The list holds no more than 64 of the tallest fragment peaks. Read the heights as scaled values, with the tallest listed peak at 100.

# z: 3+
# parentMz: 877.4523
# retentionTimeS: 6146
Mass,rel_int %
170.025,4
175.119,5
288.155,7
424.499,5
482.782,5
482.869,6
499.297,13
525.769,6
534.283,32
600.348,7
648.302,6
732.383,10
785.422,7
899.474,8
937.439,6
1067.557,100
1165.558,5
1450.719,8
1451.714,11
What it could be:
1) TK[Carboxymethyl]TETITGFQVDAIPANGQTPVQR	0.40
2) none of these	0.60
Observed mass: 2629.335 Da
Marked peaks:
  175.119 y1
  499.297 y4
  600.348 y5
  785.422 y7
  899.474 y8
  1067.557 y10
  534.283 y10++
  288.155 b2
  732.383 b6
  1165.558 b10
  1450.719 b13
  525.769 y10-NH3++
  1451.714 b13 isotope

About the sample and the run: The sample is from Mus musculus. The protease used was trypsin. These spectra were measured on Orbitrap Fusion.